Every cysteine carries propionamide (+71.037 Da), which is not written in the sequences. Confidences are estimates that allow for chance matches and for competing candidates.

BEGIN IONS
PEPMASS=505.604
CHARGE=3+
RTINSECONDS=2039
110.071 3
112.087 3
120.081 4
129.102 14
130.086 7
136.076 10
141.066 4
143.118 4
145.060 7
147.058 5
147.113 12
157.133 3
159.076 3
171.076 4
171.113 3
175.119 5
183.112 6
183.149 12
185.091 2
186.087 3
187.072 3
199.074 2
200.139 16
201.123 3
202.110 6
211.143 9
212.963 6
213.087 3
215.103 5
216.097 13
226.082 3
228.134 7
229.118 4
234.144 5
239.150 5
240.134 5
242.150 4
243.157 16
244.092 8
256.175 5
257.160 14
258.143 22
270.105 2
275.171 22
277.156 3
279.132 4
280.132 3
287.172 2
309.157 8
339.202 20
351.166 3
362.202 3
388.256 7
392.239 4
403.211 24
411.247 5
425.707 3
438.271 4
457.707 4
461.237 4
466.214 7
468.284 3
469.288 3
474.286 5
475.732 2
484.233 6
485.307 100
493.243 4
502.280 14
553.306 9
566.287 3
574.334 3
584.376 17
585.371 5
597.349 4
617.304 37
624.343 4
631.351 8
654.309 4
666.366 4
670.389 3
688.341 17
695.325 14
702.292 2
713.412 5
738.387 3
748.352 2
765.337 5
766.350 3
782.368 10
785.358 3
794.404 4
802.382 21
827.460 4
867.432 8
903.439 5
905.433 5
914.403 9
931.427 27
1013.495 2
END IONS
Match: RVM[Oxidation]VDANEVPIQK
Match probability: 99%
Modified residues: oxidation on M3; Formula: C64H111N19O21S; Theoretical neutral mass: 1513.7923 Da; Backbone bonds with an ion: 11 of 12; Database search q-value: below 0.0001; Precursor neutral mass: 1513.790 Da; Residues the ladder does not order: R1-V2
Marked peaks: immonium R-NH3 112.087; b2-NH3++ 120.081; y1-H2O 129.102; y1-NH3 130.086; y1 147.113; internal DA-CO 159.076; internal PI-CO 183.149; internal AN 186.087; internal DA 187.072; internal EV-CO 201.123; b3++ 202.110; internal PI 211.143; internal VD 215.103; internal NE-CO 216.097; internal NE-H2O 226.082; internal EV 229.118; b2-NH3 239.150; internal IQ 242.150; y4++ 243.157; internal NE 244.092; b2 256.175; y2-H2O 257.160; y2-NH3 258.143; y2 275.171; b5++ 309.157; internal PIQ 339.202; y3 388.256; b3 403.211; internal VPIQ 438.271; b8-NH3++ 457.707; b8++ 466.214; y4-NH3 468.284; a4 474.286; y4 485.307; b4 502.280; b5-CH4SO 553.306; y5 584.376; b5 617.304; b6-CH4SO 624.343; b6 688.341; y6 713.412; b7-CH4SO 738.387; b7-NH3 785.358; b7 802.382; y7 827.460; b8-CH4SO 867.432; a8 903.439; b8-NH3 914.403; b8 931.427

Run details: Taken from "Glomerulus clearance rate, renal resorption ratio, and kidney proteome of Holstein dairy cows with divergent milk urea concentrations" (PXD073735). Organism of origin: Bos taurus. Experimental condition: strain: German Holstein; material: kidney cortex and medulla; medium: total mixed ration, 15% crude protein. Enzyme used for proteolysis: trypsin. What were the spectra measured on? Q Exactive HF.